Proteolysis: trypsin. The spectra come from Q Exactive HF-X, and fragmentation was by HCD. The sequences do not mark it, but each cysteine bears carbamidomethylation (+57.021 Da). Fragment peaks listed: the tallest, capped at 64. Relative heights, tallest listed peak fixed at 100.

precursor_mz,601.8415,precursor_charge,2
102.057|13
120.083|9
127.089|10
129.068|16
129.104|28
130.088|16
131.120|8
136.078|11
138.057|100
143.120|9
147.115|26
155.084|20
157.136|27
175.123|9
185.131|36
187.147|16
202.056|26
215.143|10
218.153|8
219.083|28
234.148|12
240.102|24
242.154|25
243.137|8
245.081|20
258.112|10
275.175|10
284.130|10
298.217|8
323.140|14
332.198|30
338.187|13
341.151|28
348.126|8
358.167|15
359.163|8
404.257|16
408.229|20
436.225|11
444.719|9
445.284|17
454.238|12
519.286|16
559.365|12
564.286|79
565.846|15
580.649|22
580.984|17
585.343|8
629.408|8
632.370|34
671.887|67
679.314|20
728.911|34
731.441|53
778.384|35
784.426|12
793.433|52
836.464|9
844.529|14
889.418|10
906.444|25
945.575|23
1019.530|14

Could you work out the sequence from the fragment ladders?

Precursor at m/z 601.8415 and 2+, hence neutral mass 1201.668 Da.

y-ion series, C-terminus onward, starting at 19.018 (water plus a proton):
y1 147.115: +128.097 = K
y2 234.148: +87.033 = S
y4 404.257: +170.109 = tentatively A + V, or G + L/I, order unknown
y5 519.286: +115.029 = possibly D
y6 632.370: +113.084 = L/I
y7 731.441: +99.071 = V
y8 844.529: +113.088 = L/I
y9 945.575: +101.046 = T
Going from the last y ion to the whole peptide (MH+): 257.10 = tentatively A + W, or C(+57.02) + P, or E + Q, order unknown

b series, reading in from the N-terminus, initial value a proton (1.007):
b2 258.112: +257.105 = tentatively A + W, or E + Q, order unknown
b3 359.163: +101.051 = T

From these steps alone: (257.105 Da)TLVL(115.029 Da)(170.109 Da)SK. L = Leu or Ile.

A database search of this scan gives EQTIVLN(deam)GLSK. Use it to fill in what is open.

257.105 Da is EQ, whose residues add up to 257.101.
115.029 Da is N(deam), whose residues add up to 115.027.
170.109 Da is GL, whose residues add up to 170.106.
Calculated mass 1201.655 Da; observed 1201.668 Da.

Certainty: near certain, 99%
What each peak is:
m/z 731.441: y_7
m/z 632.370: y_6
m/z 129.104: y_1-H2O
m/z 341.151: b_3-H2O
m/z 147.115: y_1
m/z 240.102: b_2-H2O
m/z 945.575: y_9
m/z 404.257: y_4
m/z 519.286: y_5
m/z 130.088: y_1-NH3
m/z 844.529: y_8
m/z 102.057: a_1
m/z 454.238: b_4-H2O
m/z 234.148: y_2
m/z 258.112: b_2
m/z 359.163: b_3